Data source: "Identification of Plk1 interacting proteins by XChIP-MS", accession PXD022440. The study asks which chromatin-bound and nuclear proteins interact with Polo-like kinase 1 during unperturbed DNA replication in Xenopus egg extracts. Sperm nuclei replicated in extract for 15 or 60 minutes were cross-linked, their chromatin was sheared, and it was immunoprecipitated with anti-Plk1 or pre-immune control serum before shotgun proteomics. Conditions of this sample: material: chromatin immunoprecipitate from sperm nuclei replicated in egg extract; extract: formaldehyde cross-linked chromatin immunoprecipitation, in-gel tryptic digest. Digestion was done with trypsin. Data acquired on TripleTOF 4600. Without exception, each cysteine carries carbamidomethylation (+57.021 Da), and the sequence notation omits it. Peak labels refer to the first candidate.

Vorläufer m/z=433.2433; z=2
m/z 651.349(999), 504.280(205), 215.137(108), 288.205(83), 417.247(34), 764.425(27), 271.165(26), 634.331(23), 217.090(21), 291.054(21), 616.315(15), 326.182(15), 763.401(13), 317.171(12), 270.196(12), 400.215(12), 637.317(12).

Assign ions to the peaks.
y2+ +LR (288.205), y3+ +E (417.247), y4+ +S (504.280), y5+ +F (651.349), y5++ (326.182), y6+ +L (764.425), b2+ +TL (215.137), y2-H2O+ (270.196), y3-NH3+ (400.215), y5-NH3+ (634.331), y5-H2O++ (317.171)

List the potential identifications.
TLFSELR
Confidence: very high

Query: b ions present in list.
b2.

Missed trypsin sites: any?
None present.